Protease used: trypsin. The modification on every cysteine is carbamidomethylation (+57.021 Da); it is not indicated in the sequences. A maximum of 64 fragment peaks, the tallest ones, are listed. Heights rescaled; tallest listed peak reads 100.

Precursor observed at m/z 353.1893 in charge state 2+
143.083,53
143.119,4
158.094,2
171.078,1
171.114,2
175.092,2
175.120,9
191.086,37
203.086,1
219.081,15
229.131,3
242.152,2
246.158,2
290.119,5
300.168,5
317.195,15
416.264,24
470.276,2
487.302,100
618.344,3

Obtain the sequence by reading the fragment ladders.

For precursor m/z 353.1893 and charge 2+: neutral mass 704.364 Da.

y ions: C-terminus first, starting mass water plus a proton (19.018):
y1 175.120: +156.102 = R
y2 246.158: +71.038 = A
y3 317.195: +71.037 = A
y4 416.264: +99.069 = V
y5 487.302: +71.038 = A
y6 618.344: +131.042 = M
The gap from the last y ion to the whole peptide (MH+) is 87.03, which corresponds to S

b series, reading in from the N-terminus, initial value a proton (1.007):
b2 219.081: +218.074 = possibly A + M(+15.99), or M + S
b3 290.119: +71.038 = A

The peptide that matches is SMAVAAR, with a calculated mass of 704.364 Da.

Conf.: secure, 99%
Interpreted peaks:
143.083,int(AA)
143.119,int(AV-CO)
158.094,y1-NH3
171.114,int(AV)
175.092,int(MA-CO)
175.120,y1
191.086,a2
203.086,int(MA)
219.081,b2
229.131,y2-NH3
242.152,int(AVA)
246.158,y2
290.119,b3
300.168,y3-NH3
317.195,y3
416.264,y4
470.276,y5-NH3
487.302,y5
618.344,y6